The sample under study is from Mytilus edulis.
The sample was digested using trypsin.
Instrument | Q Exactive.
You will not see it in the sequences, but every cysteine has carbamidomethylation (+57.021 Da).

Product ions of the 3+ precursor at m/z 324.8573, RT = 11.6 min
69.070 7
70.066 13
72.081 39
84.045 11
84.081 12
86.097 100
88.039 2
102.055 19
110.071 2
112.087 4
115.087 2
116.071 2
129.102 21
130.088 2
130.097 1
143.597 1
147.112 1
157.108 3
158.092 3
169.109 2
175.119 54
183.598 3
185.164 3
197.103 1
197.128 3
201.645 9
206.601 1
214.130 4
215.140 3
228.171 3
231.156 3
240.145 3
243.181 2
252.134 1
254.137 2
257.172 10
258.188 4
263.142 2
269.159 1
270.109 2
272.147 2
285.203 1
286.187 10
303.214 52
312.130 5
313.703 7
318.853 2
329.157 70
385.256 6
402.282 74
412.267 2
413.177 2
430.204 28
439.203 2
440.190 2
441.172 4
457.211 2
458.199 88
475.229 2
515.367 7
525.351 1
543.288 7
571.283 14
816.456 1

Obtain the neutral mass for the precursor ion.
971.550 Da, from (m/z − 1.00728) × 3.

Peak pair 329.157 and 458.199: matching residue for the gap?
The difference is 129.042, which corresponds to glutamate (E), residue mass 129.043.

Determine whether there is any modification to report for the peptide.
The answer is no.

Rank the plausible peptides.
{"RGDEIVKR": 0.99}

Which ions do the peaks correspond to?
immonium V (72.081) | immonium E-H2O (84.045) | immonium K-NH3 (84.081) | immonium L/I (86.097) | immonium D (88.039) | immonium E (102.055) | immonium R-NH3 (112.087) | y2-NH3++ (143.597) | y1-H2O (157.108) | y1-NH3 (158.092) | y1 (175.119) | b2-NH3 (197.103) | y3++ (201.645) | b2 (214.130) | internal VK (228.171) | y4++ (258.188) | y2-H2O (285.203) | y2-NH3 (286.187) | y2 (303.214) | b3-NH3 (312.130) | y5-H2O++ (313.703) | parent-H2O+++ (318.853) | b3 (329.157) | y3-NH3 (385.256) | y3 (402.282) | a4 (430.204) | b4-H2O (440.190) | b4-NH3 (441.172) | b4 (458.199) | y4 (515.367) | a5 (543.288) | b5 (571.283) | y7 (816.456)

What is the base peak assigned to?
The peak at m/z 86.097 is assigned to immonium L/I, which represents the immonium ion of leucine or isoleucine.

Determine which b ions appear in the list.
b2, b3, b4 and b5.

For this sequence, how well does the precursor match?
The calculated m/z is 324.8577, so the error is -1.2 ppm.